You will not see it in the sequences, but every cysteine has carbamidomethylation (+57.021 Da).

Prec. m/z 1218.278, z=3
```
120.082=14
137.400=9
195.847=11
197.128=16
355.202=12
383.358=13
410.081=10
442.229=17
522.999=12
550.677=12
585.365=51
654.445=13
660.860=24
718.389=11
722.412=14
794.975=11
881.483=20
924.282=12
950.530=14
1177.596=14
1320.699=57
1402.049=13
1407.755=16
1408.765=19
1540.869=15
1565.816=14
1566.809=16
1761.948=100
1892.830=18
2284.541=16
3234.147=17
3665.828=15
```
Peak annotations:
120.08,imm F
197.13,int. VP
442.23,int. PVSAS
585.37,y5
660.86,y12^2
722.41,y6
881.48,y17^2
950.53,y8
1320.70,y12
1407.76,y13
1408.77,y13+i
1565.82,y15
1566.81,y15+i
1761.95,y17
Call: GAGFNQNN(deam)GAGSENFGLGVVPVSASPSSVEVHPVLEK (prob. 30%) / GAGFN(deam)QNNGAGSENFGLGVVPVSASPSSVEVHPVLEK (prob. 5%) / GAGFNQN(deam)NGAGSENFGLGVVPVSASPSSVEVHPVLEK (prob. 5%) / GAGFNQNNGAGSEN(deam)FGLGVVPVSASPSSVEVHPVLEK (prob. 5%)
The doubt is over which residue is modified.
Neutral mass: 3651.812 Da

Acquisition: Taxon: Homo sapiens. Sample details: material: cell line. Proteins were subjected to digestion with trypsin. These are HCD spectra.